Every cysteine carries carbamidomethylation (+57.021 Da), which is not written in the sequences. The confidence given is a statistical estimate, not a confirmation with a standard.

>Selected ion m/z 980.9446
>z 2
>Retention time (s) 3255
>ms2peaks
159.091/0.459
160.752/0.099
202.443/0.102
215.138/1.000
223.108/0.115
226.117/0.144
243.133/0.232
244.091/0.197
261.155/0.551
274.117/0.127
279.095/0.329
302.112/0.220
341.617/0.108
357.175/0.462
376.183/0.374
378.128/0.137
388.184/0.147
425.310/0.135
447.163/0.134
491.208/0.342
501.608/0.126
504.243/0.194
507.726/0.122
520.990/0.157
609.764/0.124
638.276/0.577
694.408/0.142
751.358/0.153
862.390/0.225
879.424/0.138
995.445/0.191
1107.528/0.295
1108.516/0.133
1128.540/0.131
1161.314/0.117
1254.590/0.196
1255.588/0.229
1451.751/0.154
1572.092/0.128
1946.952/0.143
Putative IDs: {"ELYDWFLDQIFDDNK": "99%"}
Modified residues: none; Calculated monoisotopic mass: 1959.8891 Da; Mass error: -7.3 ppm; Cleavages seen: 9 of 14; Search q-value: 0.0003; Protein match: Glutamine--tRNA ligase (Fjoh_1012, A5FL79); Protein positions: 238-252; Organism: Flavobacterium johnsoniae; Measured neutral mass: 1959.875 Da; Stretches of unproven order: E1-L2, Y3-W5, L7-D8, N14-K15
Fragment matches:
imm(W): 159.091
a2: 215.138
b2: 243.133
int DQ: 244.091
y2: 261.155
int DW-CO: 274.117
int YD: 279.095
int DW: 302.112
int LDQ: 357.175
y3: 376.183
int FDD: 378.128
b3-H2O: 388.184
y4: 491.208
int FLDQ: 504.243
y5: 638.276
y6: 751.358
y7-NH3: 862.390
y7: 879.424
y9: 1107.528
y10: 1254.590
y10+i: 1255.588

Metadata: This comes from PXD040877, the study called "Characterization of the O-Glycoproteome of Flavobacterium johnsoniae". The sample originates from Flavobacterium johnsoniae UW101. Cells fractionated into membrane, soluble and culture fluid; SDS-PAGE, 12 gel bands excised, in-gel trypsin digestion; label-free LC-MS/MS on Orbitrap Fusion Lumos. The sample: strain: UW101; material: soluble fraction; extract: SDS-PAGE gel bands, trypsin digest. The protease used was trypsin. The experiment used Orbitrap Fusion Lumos as its mass spectrometer.